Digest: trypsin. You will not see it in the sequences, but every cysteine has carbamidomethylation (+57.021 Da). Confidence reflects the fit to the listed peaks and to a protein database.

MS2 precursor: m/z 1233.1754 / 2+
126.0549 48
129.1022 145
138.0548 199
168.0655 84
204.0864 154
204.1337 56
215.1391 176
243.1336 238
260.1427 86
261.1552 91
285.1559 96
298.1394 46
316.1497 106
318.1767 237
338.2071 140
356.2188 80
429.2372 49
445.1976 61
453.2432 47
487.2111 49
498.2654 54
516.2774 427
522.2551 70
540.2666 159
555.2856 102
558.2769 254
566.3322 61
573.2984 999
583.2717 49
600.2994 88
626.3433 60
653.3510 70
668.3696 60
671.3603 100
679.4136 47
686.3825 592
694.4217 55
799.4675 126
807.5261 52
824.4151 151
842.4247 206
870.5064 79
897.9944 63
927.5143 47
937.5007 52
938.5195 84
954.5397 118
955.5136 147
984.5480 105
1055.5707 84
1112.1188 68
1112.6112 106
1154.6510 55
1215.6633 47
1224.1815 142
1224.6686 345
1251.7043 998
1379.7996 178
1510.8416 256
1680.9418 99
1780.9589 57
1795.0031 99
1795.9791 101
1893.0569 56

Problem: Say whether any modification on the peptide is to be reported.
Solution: None.

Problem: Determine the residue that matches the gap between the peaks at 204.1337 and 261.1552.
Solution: The spacing of 57.0215 matches glycine (G), whose residue mass is 57.0215.

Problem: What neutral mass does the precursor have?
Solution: M = (m/z − 1.00728) × 2 = 2464.336 Da.

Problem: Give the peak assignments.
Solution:
| m/z | ion |
|---|---|
| 573.2984 | y7 |
| 1251.7043 | y14 |
| 686.3825 | y8 |
| 516.2774 | y6 |
| 1224.6686 | precursor-NH3^2+ |
| 1510.8416 | y16 |
| 558.2769 | b5 |
| 243.1336 | b2 |
| 318.1767 | y4 |
| 842.4247 | b8 |
| 1379.7996 | y15 |
| 215.1391 | a2 |
| 540.2666 | b5-H2O |
| 824.4151 | b8-H2O |
| 955.5136 | b9 |
| 129.1022 | y1-H2O |
| 338.2071 | b3-H2O |
| 799.4675 | y9 |
| 954.5397 | y20^2+ |
| 1112.6112 | y23^2+ iso1 |
| 316.1497 | internal LSD |
| 984.5480 | y11 |
| 555.2856 | y7-H2O |
| 671.3603 | b6 |
| 1680.9418 | y18 |
| 1795.0031 | y19 |
| 285.1559 | internal ING |
| 261.1552 | y3 |
| 260.1427 | internal MK |
| 1055.5707 | y22^2+ |
| 938.5195 | b18-NH3^2+ |
| 356.2188 | b3 |
| 870.5064 | y10 |
| 653.3510 | b6-H2O |
| 1112.1188 | y23^2+ |
| 897.9944 | y19^2+ |
| 566.3322 | internal PGLNAI |
| 668.3696 | y8-H2O |
| 204.1337 | y2 |
| 1893.0569 | b18 |
| 1154.6510 | y13 |
| 498.2654 | y6-H2O |
| 937.5007 | b9-H2O |
| 429.2372 | internal ILSD |
| 453.2432 | internal PGLNA |
| 927.5143 | a9 |
| 298.1394 | internal LSD-H2O |

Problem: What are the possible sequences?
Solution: EILSDINGIMKPGLNAILGPTGGGK (almost certain)

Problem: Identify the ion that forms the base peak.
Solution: The signal at m/z 573.2984 is annotated y7: the last 7 residues (GPTGGGK), charge 1+.

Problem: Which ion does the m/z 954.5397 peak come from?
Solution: m/z 954.5397 is assigned as y20^2+, that is, the last 20 residues (INGIMKPGLNAILGPTGGGK), charge 2+.

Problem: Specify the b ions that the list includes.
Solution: b2, b3, b5, b6, b8, b9 and b18.

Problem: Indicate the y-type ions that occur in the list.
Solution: y2, y3, y4, y6, y7, y8, y9, y10, y11, y13, y14, y15, y16, y18, y19, y20, y22 and y23.